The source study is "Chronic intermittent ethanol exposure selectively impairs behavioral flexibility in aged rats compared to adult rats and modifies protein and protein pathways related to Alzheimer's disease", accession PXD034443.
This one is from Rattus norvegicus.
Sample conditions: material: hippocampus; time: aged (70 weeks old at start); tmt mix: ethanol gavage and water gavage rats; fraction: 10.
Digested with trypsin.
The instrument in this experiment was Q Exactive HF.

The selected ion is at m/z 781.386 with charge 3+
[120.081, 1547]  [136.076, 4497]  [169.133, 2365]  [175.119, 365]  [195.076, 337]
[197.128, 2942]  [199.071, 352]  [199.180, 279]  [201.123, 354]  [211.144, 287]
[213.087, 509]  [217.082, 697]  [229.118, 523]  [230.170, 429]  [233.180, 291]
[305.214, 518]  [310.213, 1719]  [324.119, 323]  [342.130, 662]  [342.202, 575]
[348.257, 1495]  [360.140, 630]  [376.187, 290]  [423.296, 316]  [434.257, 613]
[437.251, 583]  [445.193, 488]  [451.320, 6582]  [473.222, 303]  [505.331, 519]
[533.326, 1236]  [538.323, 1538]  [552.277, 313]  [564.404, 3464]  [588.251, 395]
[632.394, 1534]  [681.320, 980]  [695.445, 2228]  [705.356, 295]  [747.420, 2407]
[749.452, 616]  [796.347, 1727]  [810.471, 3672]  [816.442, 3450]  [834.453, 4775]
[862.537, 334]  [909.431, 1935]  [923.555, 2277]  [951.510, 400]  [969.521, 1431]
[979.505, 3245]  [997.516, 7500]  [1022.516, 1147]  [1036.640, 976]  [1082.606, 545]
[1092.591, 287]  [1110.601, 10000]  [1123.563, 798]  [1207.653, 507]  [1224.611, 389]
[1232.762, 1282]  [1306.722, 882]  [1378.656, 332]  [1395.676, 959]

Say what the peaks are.
y(1) +R at 175.119; y(3) +VY at 437.251; y(4) +D at 552.277; y(5) +E at 681.320; y(6) +D at 796.347; y(7) +I at 909.431; y(8) +L at 1022.516; y(9) +T at 1123.563; y(10) +T at 1224.611; y(12) +GN at 1395.676; b(3) +[Acetyl]-TSE at 360.140; b(4) +L at 473.222; b(5) +D at 588.251; y(12)-NH3 at 1378.656; b(2)-H2O at 213.087; b(3)-H2O at 342.130; F immonium at 120.081; Y immonium at 136.076

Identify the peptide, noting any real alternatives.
{"[Acetyl]-TSELDIFVGNTTLIDEDVYR": "99%"}